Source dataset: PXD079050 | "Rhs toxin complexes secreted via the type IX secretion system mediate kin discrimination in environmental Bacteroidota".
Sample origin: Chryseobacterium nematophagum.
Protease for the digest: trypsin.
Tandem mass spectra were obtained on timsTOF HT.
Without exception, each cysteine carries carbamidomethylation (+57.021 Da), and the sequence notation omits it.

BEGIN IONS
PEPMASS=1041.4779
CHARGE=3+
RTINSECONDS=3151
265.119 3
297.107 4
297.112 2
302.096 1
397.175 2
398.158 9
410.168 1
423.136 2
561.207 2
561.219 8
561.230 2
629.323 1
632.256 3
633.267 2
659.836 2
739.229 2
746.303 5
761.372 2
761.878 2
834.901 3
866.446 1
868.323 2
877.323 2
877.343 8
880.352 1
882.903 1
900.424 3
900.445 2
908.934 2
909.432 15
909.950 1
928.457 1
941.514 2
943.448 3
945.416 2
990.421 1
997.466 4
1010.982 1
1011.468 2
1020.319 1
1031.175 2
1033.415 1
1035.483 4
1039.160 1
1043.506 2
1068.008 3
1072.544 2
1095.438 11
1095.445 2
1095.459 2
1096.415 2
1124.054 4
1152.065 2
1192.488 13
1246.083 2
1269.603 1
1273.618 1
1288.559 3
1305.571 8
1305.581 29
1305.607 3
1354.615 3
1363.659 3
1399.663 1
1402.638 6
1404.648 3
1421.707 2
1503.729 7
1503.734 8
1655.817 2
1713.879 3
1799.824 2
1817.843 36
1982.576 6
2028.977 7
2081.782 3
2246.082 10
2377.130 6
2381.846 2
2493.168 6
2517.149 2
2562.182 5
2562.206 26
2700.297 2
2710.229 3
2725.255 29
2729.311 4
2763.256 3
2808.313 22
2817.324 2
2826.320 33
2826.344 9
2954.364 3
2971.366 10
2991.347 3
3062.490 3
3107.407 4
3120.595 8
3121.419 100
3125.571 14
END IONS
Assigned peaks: y2 +YN[Deamidated] 297.107, y3 +T 398.158, y4 +Y 561.219, y5 +A 632.256, y6 +N 746.303, y7 +M 877.343, y8 +I 990.421, y15 1817.843, y15 2+ 909.432, y23 2700.297, b3 +CFD 423.136, b6 +SND 739.229, b9 +KEV 1095.438, b10 +P 1192.488, b11 +I 1305.581, b12 +P 1402.638, b19 2246.082, b20 +M 2377.130, b21 2+ +N 1246.083, b22 +A 2562.206, b23 +Y 2725.255, b24 +T 2826.320, y15-H2O 1799.824, y15-H2O 2+ 900.424, y24-NH3 2+ 1399.663, b11-NH3 1288.559, b23-NH3 2+ 1354.615, b24-H2O 2808.313, b24-H2O 2+ 1404.648, b25-H2O 2971.366, prec-H2O 3+ 1035.483, int. YT 265.119
Candidate sequences:
1. CFDSNDKEVPIPPNYKDLIMNAYTYN[Deamidated] (prob. 0.98)
Formula: C139H204N32O46S2
Theoretical neutral mass: 3121.4049 Da
Precursor error: +2.2 ppm
Explained intensity: 51%
Bonds covered: 13 of 25
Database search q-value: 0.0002
Protein: Uncharacterized protein (D1632_05550, A0A3M7LFU7)
Organism: Chryseobacterium nematophagum
Residues whose order the peaks leave open: C1-D3, S4-D6, K7-V9, P13-L18, Y25-N26